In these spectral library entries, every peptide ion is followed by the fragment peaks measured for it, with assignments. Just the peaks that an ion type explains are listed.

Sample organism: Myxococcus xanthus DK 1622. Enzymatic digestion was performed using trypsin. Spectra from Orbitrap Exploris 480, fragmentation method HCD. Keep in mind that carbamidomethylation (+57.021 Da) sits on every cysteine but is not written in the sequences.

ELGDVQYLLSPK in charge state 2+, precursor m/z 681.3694
```text
272.123/0.04 internal GDV
282.145/0.04 b3-H2O
286.141/0.07 internal LGD
292.129/0.05 internal QY
331.198/0.72 y3
397.172/0.67 b4-H2O
405.212/0.04 internal QYL
415.184/0.07 b4
415.743/0.06 y7-H2O^2
426.273/0.04 y4-H2O
444.283/0.19 y4
486.255/0.05 a5
496.241/0.20 b5-H2O
514.248/0.03 b5
557.367/0.28 y5
624.301/0.09 b6-H2O
720.430/0.67 y6
787.361/0.19 b7-H2O
805.374/0.03 b7
830.474/0.06 y7-H2O
831.466/0.22 y7-NH3
848.487/0.82 y7
947.558/0.37 y8
1062.580/0.15 y9
1102.587/0.03 y10-NH3
1119.604/1.00 y10
1232.678/0.03 y11
```
Confidence in the match: high, 99%

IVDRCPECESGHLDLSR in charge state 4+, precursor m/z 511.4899
```text
370.707/0.16 y6^2
375.236/0.17 y3
399.219/0.08 y7^2
442.734/0.15 y8^2
490.263/0.22 y4
531.233/0.05 internal VDRC
572.593/0.13 y14^3
587.267/0.16 y10^2
603.346/0.28 y5
610.934/1.00 y15^3
643.957/0.98 y16^3
700.321/0.05 y12^2
740.411/0.10 y6
797.430/0.12 y7
884.457/0.12 y8
```
Confidence in the match: high, 99%

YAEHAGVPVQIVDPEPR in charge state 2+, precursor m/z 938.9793
```text
255.147/0.03 y2-NH3
267.109/0.04 internal EH
272.172/0.25 y2
338.148/0.02 internal AEH
365.194/0.04 internal HAGV
498.267/0.99 y4
501.210/0.17 b4
544.251/0.08 a5
572.245/0.22 b5
613.290/0.05 y5
629.268/0.17 b6
652.369/0.02 internal PVQIVD
700.341/0.17 a7
710.326/0.03 b7-H2O
712.361/0.04 y6
728.337/0.77 b7
757.412/0.14 y14^2
812.931/0.02 y15-H2O^2
821.936/0.05 y15^2
825.442/0.04 y7
857.445/0.02 y16^2
924.458/0.04 b9
929.984/0.07 precursor-H2O^2
953.512/0.03 y8
1052.521/0.04 b10
1149.628/1.00 y10
1165.598/0.03 b11
1248.699/0.05 y11
1264.678/0.04 b12
1305.715/0.30 y12
1376.755/0.20 y13
1379.698/0.42 b13
1605.784/0.06 b15
```
Confidence in the match: high, 99%

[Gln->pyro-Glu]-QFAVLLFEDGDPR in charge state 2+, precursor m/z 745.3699
```text
272.172/1.00 y2
330.144/0.20 b3
401.220/0.24 a4
429.216/0.63 b4
542.295/0.27 b5
688.298/0.22 y6
835.362/0.60 y7
948.438/0.49 y8
1061.540/0.32 y9
```
Confidence in the match: high, 99%

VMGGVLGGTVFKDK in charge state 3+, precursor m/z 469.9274
```text
262.140/0.12 y2
276.170/0.07 internal FK
317.164/0.22 a4
327.204/0.08 internal GGVL
329.183/0.05 internal LGGT
345.159/0.13 b4
390.236/0.12 y3
416.230/0.04 a5
426.230/0.09 y8^2
444.227/0.05 b5
473.769/0.06 y9-H2O^2
482.774/0.33 y9^2
532.307/0.05 y10^2
537.303/0.22 y4
560.823/0.08 y11^2
589.334/0.45 y12^2
636.368/0.09 y5
654.854/0.22 y13^2
737.419/0.06 y6
794.441/0.20 y7
833.448/0.10 y8-H2O
851.462/1.00 y8
946.539/0.06 y9-H2O
964.548/0.44 y9
1177.660/0.04 y12
```
Confidence in the match: high, 99%